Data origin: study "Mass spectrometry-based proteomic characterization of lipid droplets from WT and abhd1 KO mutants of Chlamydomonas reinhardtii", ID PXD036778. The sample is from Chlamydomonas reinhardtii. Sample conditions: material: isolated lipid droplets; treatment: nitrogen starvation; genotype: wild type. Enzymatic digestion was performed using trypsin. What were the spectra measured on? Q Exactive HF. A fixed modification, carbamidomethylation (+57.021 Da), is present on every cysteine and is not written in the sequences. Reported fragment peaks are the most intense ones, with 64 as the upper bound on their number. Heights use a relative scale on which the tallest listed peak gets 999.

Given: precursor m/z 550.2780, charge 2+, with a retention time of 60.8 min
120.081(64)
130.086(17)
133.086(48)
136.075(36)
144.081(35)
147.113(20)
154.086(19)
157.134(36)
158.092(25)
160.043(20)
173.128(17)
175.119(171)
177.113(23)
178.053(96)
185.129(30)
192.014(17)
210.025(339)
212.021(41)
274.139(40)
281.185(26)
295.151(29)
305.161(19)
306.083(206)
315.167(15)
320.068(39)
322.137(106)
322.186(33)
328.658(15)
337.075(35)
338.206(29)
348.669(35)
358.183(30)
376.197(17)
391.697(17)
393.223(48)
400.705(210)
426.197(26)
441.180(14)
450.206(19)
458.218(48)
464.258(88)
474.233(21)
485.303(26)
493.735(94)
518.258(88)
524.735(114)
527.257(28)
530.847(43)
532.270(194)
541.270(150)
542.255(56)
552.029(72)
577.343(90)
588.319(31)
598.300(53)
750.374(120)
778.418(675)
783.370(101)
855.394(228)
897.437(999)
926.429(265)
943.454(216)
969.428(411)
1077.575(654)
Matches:
  LADSNIAAFR with a sodium ion in place of a proton (+21.982 Da); the site is not settled (90%)
Source protein: Uncharacterized protein (CHLRE_09g405500v5, A0A2K3DF70) | Precursor neutral mass: 1098.541 Da
Ions assigned:
y_7 778.418
y_9-NH3 969.428
y_1 175.119
p-H2O 2+ 541.270
b_3 322.137
y_9 2+ 493.735
y_5 577.343
y_4 464.258
imm F 120.081
y_3 393.223
y_8 2+ 458.218
a_2 157.134
y_2 322.186
b_2 185.129
y_1-NH3 158.092
y_2-NH3 305.161
y_3-NH3 376.197
SNI internal 315.167